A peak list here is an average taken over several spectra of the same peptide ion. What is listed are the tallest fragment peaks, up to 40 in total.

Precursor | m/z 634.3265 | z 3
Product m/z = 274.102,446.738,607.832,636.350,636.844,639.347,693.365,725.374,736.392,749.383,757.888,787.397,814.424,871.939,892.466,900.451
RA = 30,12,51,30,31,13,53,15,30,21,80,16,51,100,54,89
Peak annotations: y8 892.466, y8++ 446.738, y11++ +PPK 607.832, y12++ +G 636.350, y13++ +N 693.365, y14++ +E 757.888, y15++ +L 814.424, y16++ +D 871.939, y17++ +G 900.451, b3 +TGD 274.102, y14-NH3++ 749.383, y12++ M+1 636.844
Likeliest peptide: TGDLENGPPKPASEFTIK
How sure: 0.90
Modified residues: none; Calculated mass: 1899.9578 Da; Cleavages seen: 8 of 17; Residues the ladder does not order: P8-K10, P11-K18

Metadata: Organism of origin: Zea mays. The data were collected using CID fragmentation.